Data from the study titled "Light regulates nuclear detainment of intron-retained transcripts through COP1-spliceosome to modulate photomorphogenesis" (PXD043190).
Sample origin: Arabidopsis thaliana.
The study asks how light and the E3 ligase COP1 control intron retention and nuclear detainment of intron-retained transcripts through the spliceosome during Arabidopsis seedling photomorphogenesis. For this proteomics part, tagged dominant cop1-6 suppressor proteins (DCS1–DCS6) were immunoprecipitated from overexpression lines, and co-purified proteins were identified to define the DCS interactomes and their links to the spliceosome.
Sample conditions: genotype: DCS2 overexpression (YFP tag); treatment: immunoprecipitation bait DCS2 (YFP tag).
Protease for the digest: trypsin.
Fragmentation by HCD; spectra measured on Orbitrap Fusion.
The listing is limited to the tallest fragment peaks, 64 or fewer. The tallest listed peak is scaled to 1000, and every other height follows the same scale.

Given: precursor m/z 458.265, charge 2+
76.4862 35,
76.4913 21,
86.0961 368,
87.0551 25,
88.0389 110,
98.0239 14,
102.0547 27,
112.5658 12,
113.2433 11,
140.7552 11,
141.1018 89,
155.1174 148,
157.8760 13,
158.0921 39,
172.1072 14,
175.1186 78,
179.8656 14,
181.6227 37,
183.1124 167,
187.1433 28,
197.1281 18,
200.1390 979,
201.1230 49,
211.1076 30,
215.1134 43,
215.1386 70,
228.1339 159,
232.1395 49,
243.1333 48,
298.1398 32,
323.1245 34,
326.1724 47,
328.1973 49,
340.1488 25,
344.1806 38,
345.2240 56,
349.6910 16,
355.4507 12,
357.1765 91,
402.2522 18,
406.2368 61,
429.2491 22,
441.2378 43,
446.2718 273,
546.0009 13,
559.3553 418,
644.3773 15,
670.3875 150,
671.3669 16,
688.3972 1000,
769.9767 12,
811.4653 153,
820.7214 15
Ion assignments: 175.1186 = y1 +R | 232.1395 = y2 +G | 345.2240 = y3 +L | 446.2718 = y4 +T | 559.3553 = y5 +I | 688.3972 = y6 +E | 228.1339 = b2 +NI | 357.1765 = b3 +E | 158.0921 = y1-NH3 | 215.1134 = y2-NH3 | 328.1973 = y3-NH3 | 429.2491 = y4-NH3 | 670.3875 = y6-H2O | 671.3669 = y6-NH3 | 211.1076 = b2-NH3 | 340.1488 = b3-NH3 | 87.0551 = a1 | 200.1390 = a2 | 187.1433 = IT-CO internal | 197.1281 = IT-H2O internal | 215.1386 = IT internal | 243.1333 = IE internal | 326.1724 = EIT-H2O internal | 344.1806 = EIT internal | 86.0961 = L/I immonium | 102.0547 = E immonium
Hits:
1. NIEITLGR | 99%
Modified residues: none | Molecular formula: C39H70N12O13 | Matched intensity: 78% | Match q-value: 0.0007 | Measured neutral mass: 914.515 Da | Specificity: one end was not made by the enzyme | Residues whose order the peaks leave open: N1-I2